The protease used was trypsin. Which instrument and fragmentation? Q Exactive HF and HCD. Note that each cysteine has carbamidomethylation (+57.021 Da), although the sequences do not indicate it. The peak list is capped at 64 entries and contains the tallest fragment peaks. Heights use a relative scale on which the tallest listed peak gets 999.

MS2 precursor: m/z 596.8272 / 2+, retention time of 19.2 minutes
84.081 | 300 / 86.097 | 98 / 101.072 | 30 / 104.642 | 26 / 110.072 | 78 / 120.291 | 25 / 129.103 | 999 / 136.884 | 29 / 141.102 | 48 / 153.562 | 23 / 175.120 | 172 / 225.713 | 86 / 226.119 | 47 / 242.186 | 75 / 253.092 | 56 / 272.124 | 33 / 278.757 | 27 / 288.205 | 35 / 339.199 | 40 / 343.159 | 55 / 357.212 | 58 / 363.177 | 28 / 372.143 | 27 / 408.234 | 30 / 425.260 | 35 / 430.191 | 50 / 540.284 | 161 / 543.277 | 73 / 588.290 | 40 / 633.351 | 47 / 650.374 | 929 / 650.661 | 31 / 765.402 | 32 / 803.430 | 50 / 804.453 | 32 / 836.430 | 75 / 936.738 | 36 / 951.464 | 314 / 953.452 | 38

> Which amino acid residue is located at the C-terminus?
R, arginine.

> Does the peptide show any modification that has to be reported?
Nope.

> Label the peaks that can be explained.
175.120 y(1) +R, 288.205 y(2) +L, 425.260 y(3) +H, 650.374 y(5) +PQ, 765.402 y(6) +D, 836.430 y(7) +A, 951.464 y(8) +D, 540.284 y(9)²⁺ +K, 242.186 b(2) +LK, 357.212 b(3) +D, 543.277 b(5) +AD, 408.234 y(3)-NH3, 633.351 y(5)-NH3, 339.199 b(3)-H2O, 226.119 int(PQ), 363.177 int(PQH), 430.191 int(KDAD), 84.081 imm. K-NH3, 86.097 imm. L/I, 101.072 imm. Q, 110.072 imm. H

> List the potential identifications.
LKDADPQHLR, 99%

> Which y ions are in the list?
y1, y2, y3, y5, y6, y7, y8 and y9.

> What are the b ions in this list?
b2, b3 and b5.